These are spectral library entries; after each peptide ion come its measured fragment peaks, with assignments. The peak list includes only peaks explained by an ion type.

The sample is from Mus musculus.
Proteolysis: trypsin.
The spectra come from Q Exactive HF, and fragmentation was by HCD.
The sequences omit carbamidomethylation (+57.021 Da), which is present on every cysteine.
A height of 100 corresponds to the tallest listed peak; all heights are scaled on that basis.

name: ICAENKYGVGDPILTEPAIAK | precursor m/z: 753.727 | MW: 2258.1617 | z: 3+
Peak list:
169.10: 10 [internal-PA]
183.15: 44 [internal-PI-CO]
211.14: 24 [internal-PI]
218.15: 14 [y2]
243.14: 7 [internal-NK]
246.13: 11 [a2]
274.12: 40 [b2]
282.18: 12 [internal-PAI]
313.22: 11 [y3-H2O]
324.23: 9 [internal-PIL]
331.23: 8 [y3]
345.16: 10 [b3]
353.22: 9 [internal-PAIA]
361.12: 8 [internal-CAE]
443.23: 7 [internal-AENK]
499.32: 80 [y5]
526.82: 18 [y10^2+]
604.27: 13 [b11^2+]
610.36: 7 [y6-H2O]
628.37: 18 [y6]
716.33: 7 [b6]
729.41: 70 [y7]
842.50: 100 [y8]
862.39: 8 [b7-NH3]
879.41: 9 [b7]
936.43: 12 [b8]
955.58: 22 [y9]
1035.48: 9 [b9]
1052.64: 50 [y10]
1190.53: 7 [b11-NH3]
1207.54: 41 [b11]
1224.68: 16 [y12]
1380.78: 13 [y14]
1543.82: 7 [y15]
P(correct): 99%

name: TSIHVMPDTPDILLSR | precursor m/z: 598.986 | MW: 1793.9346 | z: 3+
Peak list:
158.09: 5 [y1-NH3]
173.13: 5 [internal-SI-CO]
175.12: 27 [y1]
185.09: 13 [internal-PD-CO]
189.09: 4 [b2]
199.18: 12 [internal-IL-CO]
201.12: 6 [internal-SI]
213.09: 59 [internal-PD]
227.17: 6 [internal-IL]
237.13: 8 [internal-HV]
245.12: 6 [y2-NH3]
262.15: 17 [y2]
296.12: 5 [internal-PDT-H2O]
314.13: 13 [internal-PDT]
326.17: 18 [b6-H2O^2+]
375.23: 51 [y3]
407.25: 47 [y7^2+]
411.23: 10 [a4]
439.23: 31 [b4]
471.29: 5 [y4-NH3]
488.32: 81 [y4]
510.30: 12 [a5]
520.29: 7 [b5-H2O]
538.30: 67 [b5]
588.77: 5 [b11-H2O^2+]
601.40: 64 [y5]
641.34: 7 [a6]
651.32: 12 [b6-H2O]
669.34: 63 [b6]
716.43: 66 [y6]
813.48: 100 [y7]
881.42: 21 [b8]
914.53: 5 [y8]
964.46: 11 [b9-H2O]
982.47: 15 [b9]
1194.54: 11 [b11]
P(correct): 99%

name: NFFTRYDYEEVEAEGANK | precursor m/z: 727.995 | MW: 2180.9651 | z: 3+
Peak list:
201.09: 11 [internal-EA]
201.12: 11 [internal-EV-CO]
229.12: 10 [internal-EV]
234.12: 100 [a2]
244.13: 11 [y2-NH3]
258.11: 6 [internal-AEG]
259.09: 7 [internal-EE]
261.16: 34 [y2]
262.12: 23 [b2]
265.12: 12 [internal-YE-CO]
293.11: 8 [internal-YE]
332.19: 9 [y3]
389.21: 56 [y4]
409.19: 11 [b3]
500.25: 7 [y5-H2O]
518.26: 30 [y5]
589.29: 63 [y6]
700.32: 22 [y7-H2O]
718.34: 78 [y7]
817.40: 45 [y8]
828.36: 7 [y14-NH3^2+]
887.39: 12 [y15^2+]
927.40: 12 [b7-NH3]
944.42: 37 [b7]
946.44: 35 [y9]
960.93: 33 [y16^2+]
1075.49: 8 [y10]
1090.47: 8 [b8-NH3]
1107.49: 16 [b8]
1219.50: 11 [b9-NH3]
1236.53: 35 [b9]
1337.58: 11 [a10]
1348.55: 12 [b10-NH3]
1365.58: 50 [b10]
P(correct): 99%

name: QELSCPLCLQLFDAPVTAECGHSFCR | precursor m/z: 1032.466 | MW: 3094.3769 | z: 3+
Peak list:
230.11: 13 [a2]
240.10: 11 [b2-H2O]
241.08: 8 [b2-NH3]
242.15: 13 [internal-LQ]
258.11: 30 [b2]
335.15: 7 [y2]
353.18: 9 [b3-H2O]
354.17: 21 [b3-NH3]
376.19: 7 [internal-LFD]
402.18: 12 [internal-CLQ]
440.21: 14 [b4-H2O]
441.20: 14 [b4-NH3]
458.22: 10 [b4]
482.22: 11 [y3]
484.26: 9 [internal-PLCL]
569.25: 23 [y4]
600.24: 12 [b5-H2O]
601.23: 8 [b5-NH3]
612.32: 18 [internal-PLCLQ]
612.75: 12 [y10^2+]
706.31: 8 [y5]
710.81: 29 [y12^2+]
725.40: 12 [internal-PLCLQL]
746.33: 15 [y13^2+]
763.33: 16 [y6]
810.38: 8 [b7-H2O]
811.37: 9 [b7-NH3]
877.37: 9 [y15^2+]
923.36: 23 [y7]
933.92: 8 [y16^2+]
970.42: 10 [b8-H2O]
989.44: 9 [y17-NH3^2+]
1052.40: 23 [y8]
1123.44: 26 [y9]
1134.50: 8 [y19^2+]
1211.54: 9 [b10-H2O]
1224.49: 38 [y10]
1229.57: 8 [b10]
1230.56: 7 [y21-H2O^2+]
1239.58: 23 [y21^2+]
1323.56: 12 [y11]
1419.64: 8 [y24^2+]
1420.61: 100 [y12]
1491.65: 37 [y13]
1586.73: 7 [b13-H2O]
1606.67: 30 [y14]
1753.74: 30 [y15]
P(correct): 99%

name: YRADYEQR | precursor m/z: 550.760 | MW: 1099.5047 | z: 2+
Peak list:
136.08: 60 [Y immonium]
175.12: 83 [y1]
303.18: 100 [y2]
506.23: 92 [b4]
595.28: 63 [y4]
781.35: 52 [y6]
798.35: 54 [b6]
P(correct): 99%

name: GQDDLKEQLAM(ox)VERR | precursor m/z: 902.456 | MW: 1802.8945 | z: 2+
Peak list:
175.12: 10 [y1]
313.21: 1 [y2-H2O]
331.22: 7 [y2]
416.14: 1 [b4]
529.23: 1 [b5]
638.34: 2 [y10^2+]
662.89: 10 [y11-CH4SO^2+]
694.89: 7 [y11^2+]
720.40: 7 [y12-CH4SO^2+]
752.40: 7 [y12^2+]
768.35: 1 [b7-H2O]
786.36: 3 [b7]
870.46: 100 [parent-CH4SO^2+]
893.45: 6 [parent-H2O^2+]
893.95: 9 [parent-NH3^2+]
954.54: 1 [y8-CH4SO]
1001.52: 1 [y8-NH3]
1018.54: 1 [y8]
1147.59: 1 [y9]
1473.69: 1 [b13]
1474.69: 1 [b13 isotope]
1629.77: 2 [b14]
P(correct): 99%